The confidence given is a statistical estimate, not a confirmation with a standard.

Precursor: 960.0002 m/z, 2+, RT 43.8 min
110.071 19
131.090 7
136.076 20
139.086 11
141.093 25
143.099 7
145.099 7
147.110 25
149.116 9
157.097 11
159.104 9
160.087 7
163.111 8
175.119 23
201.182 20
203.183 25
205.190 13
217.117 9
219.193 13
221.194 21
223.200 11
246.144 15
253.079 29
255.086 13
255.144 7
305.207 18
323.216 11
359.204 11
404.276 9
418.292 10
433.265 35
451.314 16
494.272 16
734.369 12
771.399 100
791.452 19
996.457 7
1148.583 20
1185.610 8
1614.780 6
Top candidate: [iTRAQ8plex]-QWDSLVDPSVESPR
ID confidence: 75%
Could also be: none of these (confidence 25%)
Observed mass: 1917.986 Da
Labelled peaks: {"y1": 175.119, "y2-NH3": 255.144, "y3": 359.204, "b3": 734.369, "y7": 771.399, "b7": 1148.583, "y11": 1185.610}

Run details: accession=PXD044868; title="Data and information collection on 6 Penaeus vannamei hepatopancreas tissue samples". The sample is from Penaeus vannamei. Sample conditions: material: hepatopancreas; treatment: white spot syndrome virus infection; time: 12 h post infection. The proteins were cleaved with trypsin. Acquisition was done on Q Exactive HF.